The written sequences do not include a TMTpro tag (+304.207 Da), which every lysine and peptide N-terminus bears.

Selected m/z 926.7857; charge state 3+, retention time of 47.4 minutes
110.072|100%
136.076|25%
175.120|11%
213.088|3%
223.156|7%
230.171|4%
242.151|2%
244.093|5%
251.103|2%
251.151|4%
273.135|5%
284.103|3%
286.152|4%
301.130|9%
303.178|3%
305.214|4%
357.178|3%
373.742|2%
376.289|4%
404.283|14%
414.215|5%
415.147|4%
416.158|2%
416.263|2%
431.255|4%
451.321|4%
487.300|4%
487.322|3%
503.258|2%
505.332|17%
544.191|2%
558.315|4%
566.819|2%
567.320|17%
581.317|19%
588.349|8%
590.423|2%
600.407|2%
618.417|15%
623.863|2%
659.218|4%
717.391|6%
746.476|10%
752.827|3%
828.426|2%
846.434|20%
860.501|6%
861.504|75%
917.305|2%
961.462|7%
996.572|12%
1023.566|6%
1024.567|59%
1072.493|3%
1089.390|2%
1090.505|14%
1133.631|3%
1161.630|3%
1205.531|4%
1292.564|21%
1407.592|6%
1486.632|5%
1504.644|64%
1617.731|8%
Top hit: VTLQDYHLPDSDEDEETAIQR - almost certain
Formula: C112[13C]7H185N29[15N]2O45
Calculated mass: 2777.3316 Da
Explained intensity: 91%
Backbone bonds with an ion: 20 of 20
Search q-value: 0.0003
From protein: Abscission/NoCut checkpoint regulator (Zfyve19, Q9DAZ9)
Location: 270-290
Organism: Mus musculus
Order not shown by the fragments: none
Ions assigned: imm(H) 110.072, b5 861.504, y13 1504.644, b6 1024.567, imm(Y) 136.076, y11 1292.564, y7 846.434, b7++ 581.317, b2 505.332, b3 618.417, b1 404.283, y9 1090.505, a6 996.572, y1 175.120, b4 746.476, int. YH 301.130, y14 1617.731, y5 588.349, int. HL-CO 223.156, y8 961.462, y6 717.391, y12 1407.592, int. QD 244.093, y13-H2O 1486.632, int. YH-CO 273.135, int. YHL 414.215, int. PDSDED 659.218, int. HL 251.151, tag ion 305.214, int. PDSD 415.147, a1 376.289, y2-NH3 286.152, y4 487.300, y10 1205.531, a7 1133.631, int. PD 213.088, b7 1161.630, int. LQD 357.178, y13++ 752.827, y9-H2O 1072.493, y2 303.178, b2-H2O 487.322, y3 416.263, b3-H2O 600.407, int. PDSDE 544.191, int. LQ 242.151, y7-H2O 828.426, a3 590.423, int. DYH 416.158

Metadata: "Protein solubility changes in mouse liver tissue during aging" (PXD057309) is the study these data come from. Species: Mus musculus. The study examines how protein solubility changes in mouse liver with age, profiling soluble and insoluble (insolubilome) protein fractions. Liver tissue fractions from mice of different ages were TMT 18-plex labelled, pooled and fractionated, so each run holds all conditions. Sample conditions: run type: fraction series; material: liver; fraction: 22. Digest: trypsin. The instrument was Orbitrap Exploris 480, and the fragmentation method was HCD.